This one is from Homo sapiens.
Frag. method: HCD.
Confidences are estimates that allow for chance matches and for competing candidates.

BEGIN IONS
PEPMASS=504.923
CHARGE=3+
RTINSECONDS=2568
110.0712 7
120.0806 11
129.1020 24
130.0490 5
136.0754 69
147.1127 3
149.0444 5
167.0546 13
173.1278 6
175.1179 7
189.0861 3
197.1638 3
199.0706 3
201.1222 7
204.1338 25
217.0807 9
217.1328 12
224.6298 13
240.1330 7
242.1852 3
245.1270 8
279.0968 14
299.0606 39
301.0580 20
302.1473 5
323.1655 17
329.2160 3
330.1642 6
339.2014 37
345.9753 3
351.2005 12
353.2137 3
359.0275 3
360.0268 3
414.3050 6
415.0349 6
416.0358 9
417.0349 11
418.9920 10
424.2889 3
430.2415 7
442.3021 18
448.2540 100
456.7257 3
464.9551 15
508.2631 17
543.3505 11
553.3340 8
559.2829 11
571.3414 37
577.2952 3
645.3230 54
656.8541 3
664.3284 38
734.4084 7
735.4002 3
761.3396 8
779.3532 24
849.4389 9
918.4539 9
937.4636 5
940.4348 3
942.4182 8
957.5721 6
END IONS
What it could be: {"KLSIEYDSEPFGK": "99%"}
Formula: C69H105N15O23
Theoretical neutral mass: 1511.7508 Da
Matched intensity: 63%
Ion assignments: 147.1127 y1 | 204.1338 y2 | 351.2005 y3 | 448.2540 y4 | 224.6298 y4^2+ | 577.2952 y5 | 664.3284 y6 | 779.3532 y7 | 942.4182 y8 | 242.1852 b2 | 329.2160 b3 | 442.3021 b4 | 571.3414 b5 | 734.4084 b6 | 849.4389 b7 | 129.1020 y1-H2O | 430.2415 y4-H2O | 559.2829 y5-H2O | 761.3396 y7-H2O | 424.2889 b4-H2O | 553.3340 b5-H2O | 918.4539 b8-H2O | 414.3050 a4 | 543.3505 a5 | 173.1278 internal LS-CO | 189.0861 internal SE-CO | 199.0706 internal SE-H2O | 201.1222 internal LS | 217.0807 internal SE | 217.1328 internal PF-CO | 245.1270 internal PF | 279.0968 internal YD | 302.1473 internal PFG | 330.1642 internal SIE | 120.0806 immonium F | 136.0754 immonium Y